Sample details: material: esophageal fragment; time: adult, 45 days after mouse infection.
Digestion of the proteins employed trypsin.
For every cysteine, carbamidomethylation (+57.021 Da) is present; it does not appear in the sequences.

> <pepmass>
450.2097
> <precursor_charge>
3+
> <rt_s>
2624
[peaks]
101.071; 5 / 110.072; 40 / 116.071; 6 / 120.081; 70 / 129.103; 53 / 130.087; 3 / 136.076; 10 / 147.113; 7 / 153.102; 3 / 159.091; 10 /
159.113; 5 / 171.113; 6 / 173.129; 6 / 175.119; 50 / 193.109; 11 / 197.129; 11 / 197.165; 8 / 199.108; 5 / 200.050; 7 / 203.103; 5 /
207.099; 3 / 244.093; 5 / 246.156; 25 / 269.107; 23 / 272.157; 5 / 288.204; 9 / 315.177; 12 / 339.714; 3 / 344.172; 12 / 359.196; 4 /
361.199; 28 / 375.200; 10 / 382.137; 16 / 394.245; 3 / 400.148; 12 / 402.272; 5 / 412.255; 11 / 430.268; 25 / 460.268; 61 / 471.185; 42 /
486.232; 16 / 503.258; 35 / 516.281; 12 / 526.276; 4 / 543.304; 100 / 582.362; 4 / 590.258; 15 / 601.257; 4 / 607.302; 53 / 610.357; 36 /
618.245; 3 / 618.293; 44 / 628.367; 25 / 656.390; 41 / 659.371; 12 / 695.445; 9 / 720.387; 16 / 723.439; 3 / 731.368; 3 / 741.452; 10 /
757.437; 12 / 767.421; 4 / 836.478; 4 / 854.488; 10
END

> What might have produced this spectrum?
HMMAFIDQEAR
P(correct): 99%

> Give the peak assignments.
Q immonium	101.071
H immonium	110.072
F immonium	120.081
y1	175.119
y2	246.156
b2	269.107
y3	375.200
b3-H2O	382.137
b3	400.148
b4	471.185
y4-NH3	486.232
y4	503.258
y5-NH3	601.257
y6	731.368
Apparently also in the isolation window: KITSPTLM[Oxidation]VWR, 3+, precursor 449.92. Ions: y2 361.199, b4 430.268, y3 460.268, y4 607.302, b6 628.367, y5 720.387, b7 741.452